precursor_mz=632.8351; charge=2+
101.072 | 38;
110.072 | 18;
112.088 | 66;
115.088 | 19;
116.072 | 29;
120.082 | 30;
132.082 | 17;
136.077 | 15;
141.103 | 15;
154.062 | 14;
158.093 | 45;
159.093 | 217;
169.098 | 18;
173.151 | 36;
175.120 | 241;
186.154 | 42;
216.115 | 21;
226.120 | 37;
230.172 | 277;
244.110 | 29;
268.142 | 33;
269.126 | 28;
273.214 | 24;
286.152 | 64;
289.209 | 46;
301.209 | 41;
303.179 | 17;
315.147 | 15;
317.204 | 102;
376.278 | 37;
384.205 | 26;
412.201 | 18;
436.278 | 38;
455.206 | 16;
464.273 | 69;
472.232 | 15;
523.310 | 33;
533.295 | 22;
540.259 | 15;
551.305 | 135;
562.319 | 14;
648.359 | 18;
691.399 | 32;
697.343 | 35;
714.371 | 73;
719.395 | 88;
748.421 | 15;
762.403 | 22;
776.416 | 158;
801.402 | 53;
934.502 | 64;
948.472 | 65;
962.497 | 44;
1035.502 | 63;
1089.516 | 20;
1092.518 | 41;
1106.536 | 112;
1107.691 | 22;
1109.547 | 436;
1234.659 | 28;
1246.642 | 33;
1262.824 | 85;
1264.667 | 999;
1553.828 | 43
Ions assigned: 175.120 [y1 +R]; 303.179 [y2 +Q]; 714.371 [y6]; 801.402 [y7 +S]; 948.472 [y8 +F]; 317.204 [b1 +(+229.16)-S]; 464.273 [b2 +F]; 551.305 [b3 +S]; 648.359 [b4 +P]; 719.395 [b5 +A]; 776.416 [b6 +G]; 962.497 [b7 +W]; 158.093 [y1-17]; 286.152 [y2-17]; 472.232 [y3-17]; 697.343 [y6-17]; 533.295 [b3-18]; 289.209 [a1]; 436.278 [a2]; 523.310 [a3]; 691.399 [a5]; 748.421 [a6]; 934.502 [a7]; 1264.667 [p]; 226.120 [int. PAG]; 315.147 [int. AGW]; 412.201 [int. PAGW]; 540.259 [int. PAGWQ]; 101.072 [imm(Q)]; 112.088 [imm(R-17)]; 120.082 [imm(F)]; 159.093 [imm(W)]; 230.172 [intact tag]
First choice: (+229.16)-SFSPAGWQR
Estimated confidence: 99%
Mods: a TMT 6/10/11-plex tag on the N-terminus | Molecular formula: C55[13C]4H86N15[15N]O15 | Calculated monoisotopic mass: 1263.6563 Da | Share of listed intensity explained: 70% | Cleavages seen: 8 of 8 | Protein match: DUF2950 domain-containing protein (H16_B2075, Q0JZG7) | Location: 277-285 | Species: Cupriavidus necator | Neutral mass: 1263.656 Da | Order taken from the database: none

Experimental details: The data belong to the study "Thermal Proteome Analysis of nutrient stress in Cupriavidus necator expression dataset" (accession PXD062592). Sample from Cupriavidus necator H16. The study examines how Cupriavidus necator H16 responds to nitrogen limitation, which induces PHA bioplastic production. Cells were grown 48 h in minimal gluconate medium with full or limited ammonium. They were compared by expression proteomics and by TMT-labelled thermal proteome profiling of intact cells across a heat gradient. Digestion was done with trypsin. The instrument used was Q Exactive. Fragment peaks have been charge-reduced to 1+ wherever their charge could be determined.